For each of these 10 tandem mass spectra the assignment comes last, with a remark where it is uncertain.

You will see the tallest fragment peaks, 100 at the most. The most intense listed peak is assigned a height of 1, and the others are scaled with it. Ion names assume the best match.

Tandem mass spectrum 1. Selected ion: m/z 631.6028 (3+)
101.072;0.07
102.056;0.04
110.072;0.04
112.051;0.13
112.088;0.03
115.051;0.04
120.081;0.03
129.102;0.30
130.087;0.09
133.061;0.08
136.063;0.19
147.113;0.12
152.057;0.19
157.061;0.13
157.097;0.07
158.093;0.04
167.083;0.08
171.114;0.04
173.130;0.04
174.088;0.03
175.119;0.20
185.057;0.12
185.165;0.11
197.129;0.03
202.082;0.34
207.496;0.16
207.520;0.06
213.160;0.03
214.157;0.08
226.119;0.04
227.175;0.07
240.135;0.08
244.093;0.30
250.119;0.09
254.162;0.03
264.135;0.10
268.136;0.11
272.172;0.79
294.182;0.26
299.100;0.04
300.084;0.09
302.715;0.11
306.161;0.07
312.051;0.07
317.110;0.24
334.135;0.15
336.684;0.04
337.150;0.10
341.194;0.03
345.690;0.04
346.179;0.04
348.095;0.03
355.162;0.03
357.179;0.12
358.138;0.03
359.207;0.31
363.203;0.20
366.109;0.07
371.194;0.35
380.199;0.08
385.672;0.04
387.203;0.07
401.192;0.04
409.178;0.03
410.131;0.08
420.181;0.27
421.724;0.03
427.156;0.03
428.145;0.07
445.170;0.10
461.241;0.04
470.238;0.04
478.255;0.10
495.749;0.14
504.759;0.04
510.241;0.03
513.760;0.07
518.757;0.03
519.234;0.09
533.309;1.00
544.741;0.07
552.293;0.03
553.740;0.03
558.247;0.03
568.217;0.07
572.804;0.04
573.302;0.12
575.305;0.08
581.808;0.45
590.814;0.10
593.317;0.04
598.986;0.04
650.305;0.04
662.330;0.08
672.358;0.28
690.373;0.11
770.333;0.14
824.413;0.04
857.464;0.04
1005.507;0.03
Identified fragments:
m/z 175.119: y1 +R
m/z 272.172: y2 +P
m/z 337.150: y5^2+ +PHS[Phospho]
m/z 770.333: y6 +P
m/z 385.672: y6^2+
m/z 568.217: y9^2+ +PTS[Phospho]
m/z 202.082: b2 +SN
m/z 317.110: b3 +D
m/z 445.170: b4 +Q
m/z 558.247: b5 +L
m/z 158.093: y1-NH3
m/z 254.162: y2-H2O
m/z 341.194: y3-H3PO4
m/z 478.255: y4-H3PO4
m/z 575.305: y5-H3PO4
m/z 672.358: y6-H3PO4
m/z 336.684: y6-H3PO4^2+
m/z 420.181: y7-H3PO4^2+
m/z 519.234: y9-H3PO4^2+
m/z 185.057: b2-NH3
m/z 299.100: b3-H2O
m/z 300.084: b3-NH3
m/z 427.156: b4-H2O
m/z 428.145: b4-NH3
m/z 174.088: a2
m/z 348.095: int. PTS[Phospho]-H2O
m/z 357.179: int. DQL
m/z 358.138: int. NDQ
m/z 366.109: int. PTS[Phospho]
m/z 101.072: imm Q
m/z 110.072: imm H
m/z 112.088: imm R-NH3
ID: SNDQLLSPTS[Phospho]PPHS[Phospho]PR (strong); or SNDQLLSPT[Phospho]SPPHS[Phospho]PR (very weak)
The doubt is over which residue is modified.

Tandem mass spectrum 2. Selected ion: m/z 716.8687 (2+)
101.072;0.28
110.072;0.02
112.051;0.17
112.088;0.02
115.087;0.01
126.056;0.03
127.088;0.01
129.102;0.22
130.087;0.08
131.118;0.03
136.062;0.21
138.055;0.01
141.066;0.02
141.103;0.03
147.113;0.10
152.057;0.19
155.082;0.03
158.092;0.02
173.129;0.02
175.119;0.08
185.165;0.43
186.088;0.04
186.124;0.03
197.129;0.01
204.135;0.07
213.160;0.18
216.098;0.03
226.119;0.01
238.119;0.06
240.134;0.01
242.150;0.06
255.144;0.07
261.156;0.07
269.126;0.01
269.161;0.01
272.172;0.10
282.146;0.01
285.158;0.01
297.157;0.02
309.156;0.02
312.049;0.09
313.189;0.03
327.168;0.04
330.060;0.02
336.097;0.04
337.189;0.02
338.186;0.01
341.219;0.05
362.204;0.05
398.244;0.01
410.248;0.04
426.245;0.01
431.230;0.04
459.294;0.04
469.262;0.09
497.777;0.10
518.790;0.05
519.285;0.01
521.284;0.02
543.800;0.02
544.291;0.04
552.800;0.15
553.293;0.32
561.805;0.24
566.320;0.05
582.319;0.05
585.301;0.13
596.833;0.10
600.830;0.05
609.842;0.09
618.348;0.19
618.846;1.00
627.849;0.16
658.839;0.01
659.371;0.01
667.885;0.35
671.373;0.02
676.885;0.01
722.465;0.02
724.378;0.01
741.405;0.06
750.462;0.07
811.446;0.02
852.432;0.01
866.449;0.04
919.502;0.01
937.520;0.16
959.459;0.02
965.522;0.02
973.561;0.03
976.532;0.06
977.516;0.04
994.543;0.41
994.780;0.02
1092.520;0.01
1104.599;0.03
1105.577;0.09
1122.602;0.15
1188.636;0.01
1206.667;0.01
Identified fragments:
m/z 147.113: y1 +K
m/z 204.135: y2 +G
m/z 261.156: y3 +G
m/z 362.204: y4 +T
m/z 1092.520: y11
m/z 213.160: b2 +VL
m/z 341.219: b3 +Q
m/z 398.244: b4 +G
m/z 750.462: b7 +PVR
m/z 129.102: y1-H2O
m/z 130.087: y1-NH3
m/z 186.124: y2-H2O
m/z 431.230: y5-H3PO4
m/z 585.301: y7-H3PO4
m/z 741.405: y8-H3PO4
m/z 937.520: y10-H3PO4
m/z 469.262: y10-H3PO4^2+
m/z 994.543: y11-H3PO4
m/z 497.777: y11-H3PO4^2+
m/z 1122.602: y12-H3PO4
m/z 561.805: y12-H3PO4^2+
m/z 618.348: y13-H3PO4^2+
m/z 973.561: b10-H3PO4
m/z 566.320: b12-H3PO4^2+
m/z 185.165: a2
m/z 722.465: a7
m/z 667.885: prec-H3PO4^2+
m/z 216.098: int. TGG
m/z 101.072: imm Q
m/z 112.088: imm R-NH3
ID: VLQGPVRPGS[Phospho]TGGK (very strong)

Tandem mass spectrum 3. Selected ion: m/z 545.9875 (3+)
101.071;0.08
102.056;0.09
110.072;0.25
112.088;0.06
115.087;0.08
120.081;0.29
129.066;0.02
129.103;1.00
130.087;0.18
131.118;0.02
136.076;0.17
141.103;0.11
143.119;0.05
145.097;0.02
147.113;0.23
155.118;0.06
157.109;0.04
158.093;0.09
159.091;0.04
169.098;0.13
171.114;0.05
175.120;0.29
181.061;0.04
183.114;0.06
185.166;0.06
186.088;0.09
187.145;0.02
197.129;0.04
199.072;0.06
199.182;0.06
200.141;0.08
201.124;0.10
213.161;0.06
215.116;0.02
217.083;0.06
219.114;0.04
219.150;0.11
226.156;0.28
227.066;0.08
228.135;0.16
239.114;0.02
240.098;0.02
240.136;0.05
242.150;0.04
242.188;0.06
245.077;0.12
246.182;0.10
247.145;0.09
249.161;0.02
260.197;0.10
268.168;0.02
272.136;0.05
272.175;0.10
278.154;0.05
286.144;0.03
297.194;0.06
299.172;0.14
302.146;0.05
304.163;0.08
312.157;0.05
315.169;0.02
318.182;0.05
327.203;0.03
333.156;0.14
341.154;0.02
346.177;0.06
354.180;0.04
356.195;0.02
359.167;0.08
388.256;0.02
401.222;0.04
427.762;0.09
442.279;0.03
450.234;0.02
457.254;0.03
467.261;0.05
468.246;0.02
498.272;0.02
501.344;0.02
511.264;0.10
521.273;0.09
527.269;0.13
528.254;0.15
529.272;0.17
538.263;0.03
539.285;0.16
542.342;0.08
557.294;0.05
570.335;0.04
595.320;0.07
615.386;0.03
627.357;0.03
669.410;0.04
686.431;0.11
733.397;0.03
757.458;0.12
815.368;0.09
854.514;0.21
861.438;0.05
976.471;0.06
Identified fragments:
m/z 147.113: y1 +K
m/z 260.197: y2 +I
m/z 388.256: y3 +Q
m/z 501.344: y4 +L
m/z 615.386: y5 +N
m/z 757.458: y7 +AA
m/z 854.514: y8 +P
m/z 427.762: y8^2+
m/z 245.077: b2 +ED
m/z 557.294: b5 +IKA
m/z 129.103: y1-H2O
m/z 130.087: y1-NH3
m/z 242.188: y2-H2O
m/z 227.066: b2-H2O
m/z 468.246: b4-H2O
m/z 539.285: b5-H2O
m/z 467.261: b9-NH3^2+
m/z 102.056: a1
m/z 217.083: a2
m/z 240.136: int. PAA
m/z 297.194: int. KAP
m/z 299.172: int. ANL
m/z 354.180: int. PAAN
m/z 356.195: int. NLQ
m/z 595.320: int. PAANLQ
m/z 101.071: imm Q
ID: EDIKAPKPAANLQIK (very strong)

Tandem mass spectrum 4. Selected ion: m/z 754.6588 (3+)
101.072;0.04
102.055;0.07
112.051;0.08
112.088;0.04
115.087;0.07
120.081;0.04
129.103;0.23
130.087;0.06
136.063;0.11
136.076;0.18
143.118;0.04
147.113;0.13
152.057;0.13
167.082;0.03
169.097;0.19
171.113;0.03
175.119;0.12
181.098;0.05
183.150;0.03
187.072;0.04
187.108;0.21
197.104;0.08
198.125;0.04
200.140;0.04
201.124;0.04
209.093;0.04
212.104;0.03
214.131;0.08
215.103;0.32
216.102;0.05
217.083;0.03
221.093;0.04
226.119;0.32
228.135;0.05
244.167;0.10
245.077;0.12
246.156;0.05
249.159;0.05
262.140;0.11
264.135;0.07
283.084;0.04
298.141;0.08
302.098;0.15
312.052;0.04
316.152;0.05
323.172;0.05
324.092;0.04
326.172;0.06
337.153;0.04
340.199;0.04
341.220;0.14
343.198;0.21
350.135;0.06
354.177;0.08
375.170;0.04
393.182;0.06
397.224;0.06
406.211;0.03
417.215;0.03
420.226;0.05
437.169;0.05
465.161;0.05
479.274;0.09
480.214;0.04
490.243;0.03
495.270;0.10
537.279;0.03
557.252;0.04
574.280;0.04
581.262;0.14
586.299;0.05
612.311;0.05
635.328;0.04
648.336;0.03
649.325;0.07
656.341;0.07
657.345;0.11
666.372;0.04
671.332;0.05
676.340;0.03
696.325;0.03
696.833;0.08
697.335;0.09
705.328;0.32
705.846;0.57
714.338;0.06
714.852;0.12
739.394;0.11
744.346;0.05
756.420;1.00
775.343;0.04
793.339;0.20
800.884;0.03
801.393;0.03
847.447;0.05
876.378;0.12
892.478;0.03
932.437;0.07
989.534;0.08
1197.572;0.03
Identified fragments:
m/z 147.113: y1 +K
m/z 262.140: y2 +D
m/z 393.182: y3 +M
m/z 480.214: y4 +S
m/z 581.262: y5 +T
m/z 793.339: y7 +PD
m/z 215.103: b2 +VD
m/z 129.103: y1-H2O
m/z 130.087: y1-NH3
m/z 375.170: y3-H2O
m/z 876.378: y8-H3PO4
m/z 744.346: y14-H3PO4^2+
m/z 800.884: y15-H3PO4^2+
m/z 187.108: a2
m/z 316.152: a3
m/z 101.072: imm Q
m/z 102.055: imm E
m/z 136.076: imm Y
m/z 801.393: y15-H3PO4^2+ isotope
ID: VDEGYISQGPNKT[Phospho]PDTSMDK (very strong)

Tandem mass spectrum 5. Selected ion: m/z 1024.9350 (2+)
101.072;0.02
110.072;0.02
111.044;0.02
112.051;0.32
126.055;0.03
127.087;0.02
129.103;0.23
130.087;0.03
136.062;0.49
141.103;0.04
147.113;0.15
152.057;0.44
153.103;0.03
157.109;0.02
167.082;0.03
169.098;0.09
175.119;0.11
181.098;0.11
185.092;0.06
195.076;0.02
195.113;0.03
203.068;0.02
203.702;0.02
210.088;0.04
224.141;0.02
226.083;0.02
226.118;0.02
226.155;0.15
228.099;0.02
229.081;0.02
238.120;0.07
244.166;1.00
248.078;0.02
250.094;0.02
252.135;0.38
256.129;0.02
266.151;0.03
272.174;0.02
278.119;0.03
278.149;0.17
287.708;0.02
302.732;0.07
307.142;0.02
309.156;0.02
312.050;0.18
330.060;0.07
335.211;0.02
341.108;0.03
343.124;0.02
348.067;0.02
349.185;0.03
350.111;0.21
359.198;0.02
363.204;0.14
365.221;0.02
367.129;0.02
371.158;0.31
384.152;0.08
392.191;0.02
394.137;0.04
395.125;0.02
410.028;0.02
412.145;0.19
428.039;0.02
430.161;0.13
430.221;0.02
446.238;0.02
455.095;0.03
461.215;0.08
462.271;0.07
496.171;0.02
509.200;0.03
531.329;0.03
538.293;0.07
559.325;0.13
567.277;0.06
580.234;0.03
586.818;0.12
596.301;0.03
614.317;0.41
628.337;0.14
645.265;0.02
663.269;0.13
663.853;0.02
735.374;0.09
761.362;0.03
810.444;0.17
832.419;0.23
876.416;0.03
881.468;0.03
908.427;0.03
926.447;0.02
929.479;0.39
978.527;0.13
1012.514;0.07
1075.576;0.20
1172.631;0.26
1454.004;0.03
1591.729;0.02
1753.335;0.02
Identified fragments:
m/z 147.113: y1 +K
m/z 244.166: y2 +P
m/z 359.198: y3 +D
m/z 614.317: y6 +PSA
m/z 810.444: y8 +PV
m/z 881.468: y9 +A
m/z 978.527: y10 +P
m/z 1075.576: y11 +P
m/z 538.293: y11^2+
m/z 1172.631: y12 +P
m/z 586.818: y12^2+
m/z 761.362: y15^2+ +PAT[Phospho]
m/z 203.068: b2 +SD
m/z 129.103: y1-H2O
m/z 130.087: y1-NH3
m/z 226.155: y2-H2O
m/z 596.301: y6-H2O
m/z 628.337: y13-H3PO4^2+
m/z 663.853: y14-H3PO4^2+
m/z 430.161: b5-H3PO4
m/z 238.120: int. PSA-H2O
m/z 256.129: int. PSA
m/z 266.151: int. PPA
m/z 350.111: int. PAT[Phospho]
m/z 363.204: int. PPPA
m/z 365.221: int. PAPV
m/z 371.158: int. PSAD
m/z 462.271: int. PPAPV
m/z 559.325: int. PPPAPV
m/z 567.277: int. PVPSAD
ID: SDSS[Phospho]APAT[Phospho]PPPAPVPSADPK (moderate); or S[Phospho]DSSAPAT[Phospho]PPPAPVPSADPK (very weak); or SDS[Phospho]SAPAT[Phospho]PPPAPVPSADPK (very weak)
The doubt is over which residue is modified.

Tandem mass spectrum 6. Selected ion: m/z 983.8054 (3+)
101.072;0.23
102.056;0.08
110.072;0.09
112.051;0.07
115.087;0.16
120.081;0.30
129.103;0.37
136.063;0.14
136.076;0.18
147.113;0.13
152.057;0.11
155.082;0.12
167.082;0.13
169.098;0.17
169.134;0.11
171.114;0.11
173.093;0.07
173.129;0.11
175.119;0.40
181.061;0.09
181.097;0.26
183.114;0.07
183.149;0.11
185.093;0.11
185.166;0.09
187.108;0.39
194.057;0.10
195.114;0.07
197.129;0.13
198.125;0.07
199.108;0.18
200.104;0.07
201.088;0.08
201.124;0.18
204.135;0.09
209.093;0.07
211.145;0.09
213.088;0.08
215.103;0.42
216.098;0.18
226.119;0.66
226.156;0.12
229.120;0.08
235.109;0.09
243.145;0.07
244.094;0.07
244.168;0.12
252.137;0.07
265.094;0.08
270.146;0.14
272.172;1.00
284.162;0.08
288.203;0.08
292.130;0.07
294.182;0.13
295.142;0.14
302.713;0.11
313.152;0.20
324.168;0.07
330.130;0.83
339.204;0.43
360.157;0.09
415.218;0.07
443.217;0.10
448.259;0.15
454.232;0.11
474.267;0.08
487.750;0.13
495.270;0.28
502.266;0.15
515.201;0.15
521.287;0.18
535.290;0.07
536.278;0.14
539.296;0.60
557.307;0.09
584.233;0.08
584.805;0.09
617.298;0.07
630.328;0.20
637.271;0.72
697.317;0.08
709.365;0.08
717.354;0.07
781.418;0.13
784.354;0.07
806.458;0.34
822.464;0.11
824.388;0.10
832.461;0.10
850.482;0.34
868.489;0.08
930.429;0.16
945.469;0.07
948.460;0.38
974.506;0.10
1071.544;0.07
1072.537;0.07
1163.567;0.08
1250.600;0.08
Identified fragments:
m/z 175.119: y1 +R
m/z 272.172: y2 +P
m/z 637.271: y5 +PTS[Phospho]
m/z 948.460: y8 +PTI
m/z 1163.567: y10 +SQ
m/z 215.103: b2 +DV
m/z 330.130: b3 +D
m/z 443.217: b4 +L
m/z 781.418: b7 +PQL
m/z 1072.537: b9 +YQ
m/z 539.296: y5-H3PO4
m/z 270.146: y5-H3PO4^2+
m/z 850.482: y8-H3PO4
m/z 187.108: a2
m/z 415.218: a4
m/z 295.142: int. QPS-H2O
m/z 313.152: int. QPS
m/z 339.204: int. LPQ
m/z 454.232: int. DLPQ
m/z 502.266: int. PQLY
m/z 630.328: int. PQLYQ
m/z 101.072: imm Q
m/z 136.076: imm Y
ID: DVDLPQLYQPSQSDSLSQPTIPTS[Phospho]PR (moderate); or DVDLPQLYQPSQSDSLSQPTIPT[Phospho]SPR (very weak)
The doubt is over which residue is modified.

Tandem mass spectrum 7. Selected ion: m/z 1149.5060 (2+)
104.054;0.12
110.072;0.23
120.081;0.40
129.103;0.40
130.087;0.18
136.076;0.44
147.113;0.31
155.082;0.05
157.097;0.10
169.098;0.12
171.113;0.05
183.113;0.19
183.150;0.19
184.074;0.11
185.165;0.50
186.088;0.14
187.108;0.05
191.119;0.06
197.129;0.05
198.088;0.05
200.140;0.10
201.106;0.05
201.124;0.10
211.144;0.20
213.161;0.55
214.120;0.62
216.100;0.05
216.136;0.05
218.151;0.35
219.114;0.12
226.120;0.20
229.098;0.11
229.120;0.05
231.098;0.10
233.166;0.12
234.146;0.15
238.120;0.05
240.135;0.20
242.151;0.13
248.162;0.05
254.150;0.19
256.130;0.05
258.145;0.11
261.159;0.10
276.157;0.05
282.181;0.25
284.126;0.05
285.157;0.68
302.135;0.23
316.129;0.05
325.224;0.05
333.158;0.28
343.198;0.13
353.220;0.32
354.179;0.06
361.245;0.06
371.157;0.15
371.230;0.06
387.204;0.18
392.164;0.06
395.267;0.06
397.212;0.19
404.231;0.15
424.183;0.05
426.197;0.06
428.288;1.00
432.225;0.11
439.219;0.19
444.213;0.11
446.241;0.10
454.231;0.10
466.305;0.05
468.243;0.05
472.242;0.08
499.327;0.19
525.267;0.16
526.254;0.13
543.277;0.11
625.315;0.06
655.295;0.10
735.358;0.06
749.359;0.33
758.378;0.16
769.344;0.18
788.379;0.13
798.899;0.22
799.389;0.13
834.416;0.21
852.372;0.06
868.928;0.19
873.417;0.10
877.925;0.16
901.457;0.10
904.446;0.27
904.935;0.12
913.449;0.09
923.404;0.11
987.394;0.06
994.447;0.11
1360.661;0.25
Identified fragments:
m/z 147.113: y1 +K
m/z 234.146: y2 +S
m/z 397.212: y3 +Y
m/z 526.254: y4 +E
m/z 655.295: y5 +E
m/z 769.344: y6 +N
m/z 214.120: b2 +VN
m/z 285.157: b3 +A
m/z 432.225: b4 +F
m/z 129.103: y1-H2O
m/z 130.087: y1-NH3
m/z 216.136: y2-H2O
m/z 404.231: a4
m/z 333.158: int. NAF
m/z 446.241: int. NAFL
m/z 104.054: imm M
m/z 120.081: imm F
m/z 136.076: imm Y
ID: VNAFLTDM[Oxidation]SNFAAMNEEYSK (moderate); or VNAFLTDMSNFAAM[Oxidation]NEEYSK (very weak)
The doubt is over which residue is modified.

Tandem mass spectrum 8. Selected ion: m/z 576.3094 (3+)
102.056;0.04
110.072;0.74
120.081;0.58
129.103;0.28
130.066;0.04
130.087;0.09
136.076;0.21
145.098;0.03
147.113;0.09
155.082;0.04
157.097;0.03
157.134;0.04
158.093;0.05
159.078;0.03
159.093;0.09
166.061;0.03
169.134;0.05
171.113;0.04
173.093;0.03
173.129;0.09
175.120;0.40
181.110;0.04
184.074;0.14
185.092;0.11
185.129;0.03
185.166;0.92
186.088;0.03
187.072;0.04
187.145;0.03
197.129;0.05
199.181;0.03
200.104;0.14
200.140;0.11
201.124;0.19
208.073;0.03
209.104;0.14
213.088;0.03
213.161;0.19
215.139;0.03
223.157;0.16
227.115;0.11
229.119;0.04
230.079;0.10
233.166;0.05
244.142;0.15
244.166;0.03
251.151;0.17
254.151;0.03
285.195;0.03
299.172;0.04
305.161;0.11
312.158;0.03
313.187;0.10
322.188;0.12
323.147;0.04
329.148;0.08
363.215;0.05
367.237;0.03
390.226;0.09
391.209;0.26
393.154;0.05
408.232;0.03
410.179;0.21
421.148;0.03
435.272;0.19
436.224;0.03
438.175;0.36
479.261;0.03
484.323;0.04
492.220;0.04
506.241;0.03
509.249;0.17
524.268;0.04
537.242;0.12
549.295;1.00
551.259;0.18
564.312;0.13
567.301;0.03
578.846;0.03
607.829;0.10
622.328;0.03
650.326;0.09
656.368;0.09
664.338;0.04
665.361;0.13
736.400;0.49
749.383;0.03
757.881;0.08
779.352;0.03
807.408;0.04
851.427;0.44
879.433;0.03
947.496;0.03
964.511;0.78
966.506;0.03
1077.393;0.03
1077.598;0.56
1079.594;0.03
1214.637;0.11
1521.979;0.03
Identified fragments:
m/z 175.120: y1 +R
m/z 322.188: y2 +F
m/z 435.272: y3 +I
m/z 564.312: y4 +E
m/z 665.361: y5 +T
m/z 736.400: y6 +A
m/z 851.427: y7 +D
m/z 964.511: y8 +L
m/z 1077.598: y9 +L
m/z 1214.637: y10 +H
m/z 607.829: y10^2+
m/z 757.881: y13^2+ +DNA
m/z 807.408: y14^2+ +V
m/z 213.161: b2 +IV
m/z 650.326: b6
m/z 158.093: y1-NH3
m/z 305.161: y2-NH3
m/z 947.496: y8-NH3
m/z 749.383: y13-NH3^2+
m/z 185.166: a2
m/z 622.328: a6
m/z 145.098: int. AT-CO
m/z 155.082: int. AT-H2O
m/z 159.078: int. DA-CO
m/z 173.093: int. AT
m/z 181.110: int. AH-CO
m/z 186.088: int. NA
m/z 187.072: int. DA
m/z 201.124: int. LD-CO
m/z 209.104: int. AH
m/z 223.157: int. HL-CO
m/z 229.119: int. LD
m/z 230.079: int. DN
m/z 251.151: int. HL
m/z 323.147: int. NAH
m/z 329.148: int. VDN
m/z 438.175: int. DNAH
m/z 479.261: int. HLLD
m/z 102.056: imm E
m/z 110.072: imm H
m/z 120.081: imm F
ID: IVDNAHLLDATEIFR (very strong)

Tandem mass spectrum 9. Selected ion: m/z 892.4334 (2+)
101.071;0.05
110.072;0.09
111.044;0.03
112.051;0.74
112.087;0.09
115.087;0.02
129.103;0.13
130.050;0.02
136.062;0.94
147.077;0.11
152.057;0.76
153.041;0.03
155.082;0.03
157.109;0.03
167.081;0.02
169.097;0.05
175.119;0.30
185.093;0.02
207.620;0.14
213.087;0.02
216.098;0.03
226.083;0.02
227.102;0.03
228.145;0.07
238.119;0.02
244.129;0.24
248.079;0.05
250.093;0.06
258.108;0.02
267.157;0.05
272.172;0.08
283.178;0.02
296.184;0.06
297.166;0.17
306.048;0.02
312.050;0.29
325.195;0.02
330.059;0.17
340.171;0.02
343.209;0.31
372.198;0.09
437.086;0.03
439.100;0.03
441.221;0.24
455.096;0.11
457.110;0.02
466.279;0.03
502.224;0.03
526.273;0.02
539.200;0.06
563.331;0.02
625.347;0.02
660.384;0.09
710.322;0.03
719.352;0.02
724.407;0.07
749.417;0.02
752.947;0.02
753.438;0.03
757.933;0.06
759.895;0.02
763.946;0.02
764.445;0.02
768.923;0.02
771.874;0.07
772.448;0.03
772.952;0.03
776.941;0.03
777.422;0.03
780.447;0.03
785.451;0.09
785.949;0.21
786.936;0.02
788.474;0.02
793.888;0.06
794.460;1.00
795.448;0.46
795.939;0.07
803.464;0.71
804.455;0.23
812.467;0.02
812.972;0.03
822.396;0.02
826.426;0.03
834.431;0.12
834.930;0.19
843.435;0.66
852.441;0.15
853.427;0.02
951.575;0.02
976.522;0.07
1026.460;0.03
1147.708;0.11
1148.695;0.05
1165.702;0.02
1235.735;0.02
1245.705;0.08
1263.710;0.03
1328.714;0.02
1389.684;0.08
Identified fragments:
m/z 175.119: y1 +R
m/z 343.209: y3 +PA
m/z 822.396: y7
m/z 216.098: b2 +TN
m/z 372.198: b3 +R
m/z 539.200: b4 +S[Phospho]
m/z 157.109: y1-H2O
m/z 228.145: y2-H2O
m/z 526.273: y5-H3PO4
m/z 625.347: y6-H3PO4
m/z 724.407: y7-H3PO4
m/z 951.575: y9-H3PO4
m/z 1147.708: y11-H3PO4
m/z 441.221: b4-H3PO4
m/z 112.087: imm R-NH3
ID: TNRS[Phospho]PVKVVVNS[Phospho]PAR (very strong)

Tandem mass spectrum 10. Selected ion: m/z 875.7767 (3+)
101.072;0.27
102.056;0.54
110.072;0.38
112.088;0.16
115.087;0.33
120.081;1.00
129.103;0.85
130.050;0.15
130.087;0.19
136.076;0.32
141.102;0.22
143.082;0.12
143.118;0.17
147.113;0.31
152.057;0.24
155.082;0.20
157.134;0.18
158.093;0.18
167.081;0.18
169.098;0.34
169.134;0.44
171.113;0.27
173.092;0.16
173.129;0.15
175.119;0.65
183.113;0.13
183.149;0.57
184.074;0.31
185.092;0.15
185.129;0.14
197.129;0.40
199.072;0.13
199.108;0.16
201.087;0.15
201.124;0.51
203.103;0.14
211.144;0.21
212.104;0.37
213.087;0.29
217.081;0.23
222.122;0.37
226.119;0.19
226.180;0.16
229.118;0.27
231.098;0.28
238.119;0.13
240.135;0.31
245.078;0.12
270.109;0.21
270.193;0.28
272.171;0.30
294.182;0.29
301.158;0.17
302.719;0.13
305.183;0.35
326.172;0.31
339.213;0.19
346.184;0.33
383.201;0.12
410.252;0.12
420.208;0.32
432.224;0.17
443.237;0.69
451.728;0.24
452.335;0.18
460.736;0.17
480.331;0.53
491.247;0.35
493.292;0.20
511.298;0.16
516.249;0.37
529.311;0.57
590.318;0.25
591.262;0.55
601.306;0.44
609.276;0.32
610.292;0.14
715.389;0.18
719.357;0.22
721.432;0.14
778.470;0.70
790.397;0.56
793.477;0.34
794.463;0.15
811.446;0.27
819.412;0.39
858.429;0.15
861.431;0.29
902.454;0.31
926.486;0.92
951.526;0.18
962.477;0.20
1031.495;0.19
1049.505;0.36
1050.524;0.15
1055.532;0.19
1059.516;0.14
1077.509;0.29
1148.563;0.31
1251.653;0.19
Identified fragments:
m/z 175.119: y1 +R
m/z 529.311: y5
m/z 715.389: y6 +W
m/z 926.486: y8 +PN
m/z 1055.532: y9 +E
m/z 1251.653: y11 +PV
m/z 819.412: y15^2+
m/z 270.193: b2 +RI
m/z 480.331: b4 +PL
m/z 158.093: y1-NH3
m/z 511.298: y5-H2O
m/z 902.454: y17-H3PO4^2+
m/z 793.477: b7-H3PO4
m/z 452.335: a4
m/z 326.172: int. PVE
m/z 102.056: imm E
m/z 112.088: imm R-NH3
m/z 120.081: imm F
ID: RIPLPFS[Phospho]PAVDTPVEPNWPVSAR (strong); or RIPLPFSPAVDT[Phospho]PVEPNWPVSAR (very weak)
The doubt is over which residue is modified.

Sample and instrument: Organism of origin: Neurospora crassa. Proteins were cut into peptides with trypsin. Mass spectrometer used: Q Exactive.